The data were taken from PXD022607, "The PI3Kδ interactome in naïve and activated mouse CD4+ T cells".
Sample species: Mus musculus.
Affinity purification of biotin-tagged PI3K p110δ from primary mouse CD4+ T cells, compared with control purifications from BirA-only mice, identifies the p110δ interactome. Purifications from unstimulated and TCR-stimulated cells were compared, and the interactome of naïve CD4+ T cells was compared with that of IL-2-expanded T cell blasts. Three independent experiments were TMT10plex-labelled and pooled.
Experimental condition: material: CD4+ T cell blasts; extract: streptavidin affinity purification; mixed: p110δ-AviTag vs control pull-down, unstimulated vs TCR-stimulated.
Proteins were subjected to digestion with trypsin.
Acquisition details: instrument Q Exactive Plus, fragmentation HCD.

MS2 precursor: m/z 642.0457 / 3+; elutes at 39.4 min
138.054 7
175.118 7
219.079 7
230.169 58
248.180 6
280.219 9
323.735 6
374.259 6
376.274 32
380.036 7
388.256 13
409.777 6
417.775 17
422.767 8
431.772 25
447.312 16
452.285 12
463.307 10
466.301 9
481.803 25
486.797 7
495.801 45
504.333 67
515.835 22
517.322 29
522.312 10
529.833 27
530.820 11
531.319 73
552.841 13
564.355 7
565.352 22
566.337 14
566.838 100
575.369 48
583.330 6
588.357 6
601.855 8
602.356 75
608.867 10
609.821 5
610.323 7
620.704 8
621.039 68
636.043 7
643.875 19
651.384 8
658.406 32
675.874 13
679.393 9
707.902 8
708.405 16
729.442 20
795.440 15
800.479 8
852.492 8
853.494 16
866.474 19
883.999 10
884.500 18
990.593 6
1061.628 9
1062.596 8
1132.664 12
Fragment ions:
mz,ion
376.274,y1 +K[TMT6plex]
463.307,y2 +S
564.355,y3 +T
651.384,y4 +S
708.405,y5 +G
795.440,y6 +S
866.474,y7 +A
1062.596,y9 +PV
388.256,b3++ +[TMT6plex]-SK[TMT6plex]T
431.772,b4++ +S
529.833,b6++ +PV
565.352,b7++ +A
608.867,b8++ +S
422.767,b4-H2O++
636.043,precursor-H2O+++
230.169,whole tag
Candidate: [TMT6plex]-SK[TMT6plex]TSPVASGSTSK[TMT6plex]
Confidence in the match: firm
Formula: C74[13C]12H149N18[15N]3O27
Explained intensity: 23%
Protein's organism: Mus musculus
Precursor neutral mass: 1923.115 Da
Residues whose order the peaks leave open: S1-T3, P5-V6